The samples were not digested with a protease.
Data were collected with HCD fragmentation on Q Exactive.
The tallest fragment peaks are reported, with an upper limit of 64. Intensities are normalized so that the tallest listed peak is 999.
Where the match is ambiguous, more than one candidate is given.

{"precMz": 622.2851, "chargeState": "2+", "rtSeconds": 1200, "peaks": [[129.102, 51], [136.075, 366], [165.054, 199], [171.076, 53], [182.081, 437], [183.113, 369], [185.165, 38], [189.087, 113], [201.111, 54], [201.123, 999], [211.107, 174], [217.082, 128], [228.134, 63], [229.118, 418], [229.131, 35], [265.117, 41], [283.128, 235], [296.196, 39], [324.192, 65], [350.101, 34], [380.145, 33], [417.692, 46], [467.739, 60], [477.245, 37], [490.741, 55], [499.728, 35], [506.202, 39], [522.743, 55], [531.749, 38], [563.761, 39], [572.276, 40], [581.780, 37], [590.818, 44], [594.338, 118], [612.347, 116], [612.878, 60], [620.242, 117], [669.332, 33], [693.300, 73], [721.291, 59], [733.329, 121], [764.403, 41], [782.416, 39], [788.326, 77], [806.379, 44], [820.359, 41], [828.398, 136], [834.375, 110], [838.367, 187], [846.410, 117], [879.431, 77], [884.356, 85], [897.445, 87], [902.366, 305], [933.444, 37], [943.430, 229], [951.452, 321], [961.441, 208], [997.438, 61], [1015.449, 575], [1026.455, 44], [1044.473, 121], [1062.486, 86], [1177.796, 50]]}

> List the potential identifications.
  EVINRSM(+15.99)DTY (confidence 99%)

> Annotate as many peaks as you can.
m/z 201.123: a2
m/z 1015.449: y8
m/z 182.081: y1
m/z 229.118: b2
m/z 136.075: immonium Y
m/z 951.452: y8-CH4SO
m/z 902.366: y7
m/z 283.128: y2
m/z 943.430: b8-H2O
m/z 961.441: b8
m/z 838.367: y7-CH4SO
m/z 211.107: b2-H2O
m/z 828.398: b7-H2O
m/z 217.082: DT internal
m/z 1044.473: b9-H2O
m/z 594.338: b5-H2O
m/z 846.410: b7
m/z 612.347: b5
m/z 189.087: DT-CO internal
m/z 897.445: b8-CH4SO
m/z 1062.486: b9
m/z 884.356: y7-H2O
m/z 788.326: y6
m/z 324.192: b3-H2O
m/z 228.134: IN internal
m/z 997.438: y8-H2O
m/z 522.743: b9-H2O^2
m/z 265.117: y2-H2O
m/z 506.202: RSM(+15.99)D internal
m/z 782.416: b7-CH4SO
m/z 531.749: b9^2
m/z 933.444: a8
m/z 350.101: SM(+15.99)D internal
m/z 380.145: y3-H2O

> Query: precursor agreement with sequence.
A theoretical m/z of 622.2848 puts the error at +0.5 ppm.

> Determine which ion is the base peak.
m/z 201.123 is due to a2, that is, the first 2 residues (EV), charge 1+, minus CO.

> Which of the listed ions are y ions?
y1, y2, y6, y7 and y8.